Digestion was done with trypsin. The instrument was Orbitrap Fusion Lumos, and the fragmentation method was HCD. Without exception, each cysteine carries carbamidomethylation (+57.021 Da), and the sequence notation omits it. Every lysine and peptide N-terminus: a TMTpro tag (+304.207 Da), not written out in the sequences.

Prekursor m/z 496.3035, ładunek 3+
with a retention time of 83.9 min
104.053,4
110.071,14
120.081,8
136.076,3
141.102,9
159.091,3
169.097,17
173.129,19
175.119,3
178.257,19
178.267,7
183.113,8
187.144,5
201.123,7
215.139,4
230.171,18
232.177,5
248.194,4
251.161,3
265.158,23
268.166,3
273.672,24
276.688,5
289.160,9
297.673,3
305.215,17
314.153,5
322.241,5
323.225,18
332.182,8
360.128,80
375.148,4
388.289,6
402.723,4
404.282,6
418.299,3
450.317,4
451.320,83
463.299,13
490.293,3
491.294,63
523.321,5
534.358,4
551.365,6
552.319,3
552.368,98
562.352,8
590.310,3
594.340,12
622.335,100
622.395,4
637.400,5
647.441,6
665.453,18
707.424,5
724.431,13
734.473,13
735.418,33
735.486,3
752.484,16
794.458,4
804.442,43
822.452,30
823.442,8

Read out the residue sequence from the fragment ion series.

At charge 3+, a precursor m/z of 496.3035 gives a neutral mass of 1485.889 Da.

y ions, from the C-terminus, starting at water plus a proton (19.018):
y1 451.320: +432.302 = K(+304.21)
y2 552.368: +101.048 = T
y3 665.453: +113.085 = L/I
y4 752.484: +87.031 = S
Subtract the last y ion from the whole peptide (MH+): 734.41 = an unresolved gap

b ions in order from the N-terminus, measured from a proton (1.007):
b1 491.294: +490.287 = W with the terminal +304.21
b2 622.335: +131.041 = M
b3 735.418: +113.083 = L/I
b4 822.452: +87.034 = S
Mass difference, last b ion to MH+ minus H2O: 646.43 = an unresolved gap

The peptide in the match is WMLSLTK, at 1485.887 Da by calculation. The ladders do not distinguish L from I.

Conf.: confident
Ion assignments: imm(M) = 104.05, imm(W) = 159.09, LS-CO internal = 173.13, LS-H2O internal = 183.11, LT-CO internal = 187.14, LS internal = 201.12, LT internal = 215.14, y(2)++ = 276.69, whole tag = 305.22, y(1)+ = 451.32, a(1)+ = 463.30, b(1)+ = 491.29, y(2)-H2O+ = 534.36, y(2)+ = 552.37, a(2)+ = 594.34, b(2)+ = 622.34, y(3)-H2O+ = 647.44, y(3)+ = 665.45, a(3)+ = 707.42, y(4)-H2O+ = 734.47, b(3)+ = 735.42, y(4)+ = 752.48, a(4)+ = 794.46, b(4)-H2O+ = 804.44, b(4)+ = 822.45